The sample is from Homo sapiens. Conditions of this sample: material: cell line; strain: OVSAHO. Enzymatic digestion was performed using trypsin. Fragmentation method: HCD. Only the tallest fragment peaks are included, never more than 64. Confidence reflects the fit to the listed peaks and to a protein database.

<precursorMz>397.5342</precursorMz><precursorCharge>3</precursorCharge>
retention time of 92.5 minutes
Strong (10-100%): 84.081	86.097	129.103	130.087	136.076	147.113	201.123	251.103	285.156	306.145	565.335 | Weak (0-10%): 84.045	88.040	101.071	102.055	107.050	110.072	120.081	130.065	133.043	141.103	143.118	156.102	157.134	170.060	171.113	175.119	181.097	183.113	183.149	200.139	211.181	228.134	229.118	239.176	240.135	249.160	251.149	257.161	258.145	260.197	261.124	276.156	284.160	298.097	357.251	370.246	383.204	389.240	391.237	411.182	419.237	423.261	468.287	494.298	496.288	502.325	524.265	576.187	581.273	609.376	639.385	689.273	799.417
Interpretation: IDYC(cam)HLIEK
Confidence in the match: firm, 99%
Alternatives: none found
Modifications: carbamidomethylation on C4
Theoretical neutral mass: 1189.5801 Da
Error: +0.5 ppm
Explained intensity: 64%
Source protein: DNA topoisomerase 2-binding protein 1 (TOPBP1, Q92547)
Organism: Homo sapiens
Neutral mass: 1189.581 Da
Order not fixed by the main ion series: I1-D2
Assigned peaks:
84.05 imm E-H2O
84.08 imm K-NH3
86.10 imm L/I
88.04 imm D
102.06 imm E
110.07 imm H
129.10 y1-H2O
130.09 y1-NH3
133.04 imm C(cam)
136.08 imm Y
147.11 y1
201.12 a2
229.12 b2
251.15 int. HL
258.15 y2-H2O
276.16 y2
298.10 int. C(cam)H
389.24 y3
411.18 int. C(cam)HL
502.33 y4
524.27 int. C(cam)HLI
576.19 int. DYC(cam)H
639.39 y5
689.27 b5
799.42 y6